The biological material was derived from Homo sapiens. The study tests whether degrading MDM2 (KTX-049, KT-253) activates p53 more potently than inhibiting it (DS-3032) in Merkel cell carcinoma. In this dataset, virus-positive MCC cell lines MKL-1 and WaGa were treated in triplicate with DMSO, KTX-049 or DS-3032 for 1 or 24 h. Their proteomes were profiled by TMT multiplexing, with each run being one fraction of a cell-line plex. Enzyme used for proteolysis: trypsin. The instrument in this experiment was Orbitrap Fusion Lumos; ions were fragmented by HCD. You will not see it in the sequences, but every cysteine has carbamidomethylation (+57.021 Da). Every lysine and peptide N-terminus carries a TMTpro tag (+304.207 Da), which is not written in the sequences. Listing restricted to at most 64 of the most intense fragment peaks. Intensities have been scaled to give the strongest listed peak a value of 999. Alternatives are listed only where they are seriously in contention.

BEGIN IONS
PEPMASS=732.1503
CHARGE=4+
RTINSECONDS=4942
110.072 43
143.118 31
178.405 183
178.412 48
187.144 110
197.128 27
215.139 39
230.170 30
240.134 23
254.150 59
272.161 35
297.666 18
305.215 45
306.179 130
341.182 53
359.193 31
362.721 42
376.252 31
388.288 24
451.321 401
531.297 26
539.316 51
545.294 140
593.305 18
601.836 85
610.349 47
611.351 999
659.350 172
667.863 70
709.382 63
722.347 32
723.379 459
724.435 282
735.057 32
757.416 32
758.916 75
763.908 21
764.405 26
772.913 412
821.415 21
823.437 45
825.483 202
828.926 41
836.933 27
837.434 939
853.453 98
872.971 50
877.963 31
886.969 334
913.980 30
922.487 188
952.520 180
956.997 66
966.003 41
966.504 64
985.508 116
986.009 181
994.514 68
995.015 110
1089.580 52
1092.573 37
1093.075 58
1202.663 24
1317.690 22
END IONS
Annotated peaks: 451.321 y1 | 611.351 y2 | 306.179 y2²⁺ | 724.435 y3 | 362.721 y3²⁺ | 825.483 y4 | 376.252 b1 | 539.316 b2 | 853.453 b4 | 952.520 b5 | 1089.580 b6 | 545.294 b6²⁺ | 1202.663 b7 | 601.836 b7²⁺ | 1317.690 b8 | 659.350 b8²⁺ | 723.379 b9²⁺ | 772.913 b10²⁺ | 837.434 b11²⁺ | 886.969 b12²⁺ | 922.487 b13²⁺ | 966.003 b14²⁺ | 994.514 b15²⁺ | 297.666 y2-NH3²⁺ | 763.908 b10-H2O²⁺ | 764.405 b10-NH3²⁺ | 828.926 b11-NH3²⁺ | 877.963 b12-H2O²⁺ | 913.980 b13-NH3²⁺ | 956.997 b14-H2O²⁺ | 985.508 b15-H2O²⁺ | 986.009 b15-NH3²⁺ | 1092.573 b17-H2O²⁺ | 1093.075 b17-NH3²⁺ | 187.144 int(LT-CO) | 197.128 int(LT-H2O) | 215.139 int(LT) | 254.150 int(GLT-H2O) | 272.161 int(GLT) | 359.193 int(SGLT) | 110.072 imm H | 305.215 tag ion | 966.504 b14²⁺+i | 995.015 b15²⁺+i
Candidate sequences:
- AYWQVHLDQVEVASGLTLCK (secure, 99%)
Mods: only the fixed ones; Formula: C120[13C]14H211N29[15N]4O37S; Precursor error: +0.2 ppm; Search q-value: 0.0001; Source protein: Cathepsin D (CTSD, P07339); Residues: 268-287; Precursor neutral mass: 2924.572 Da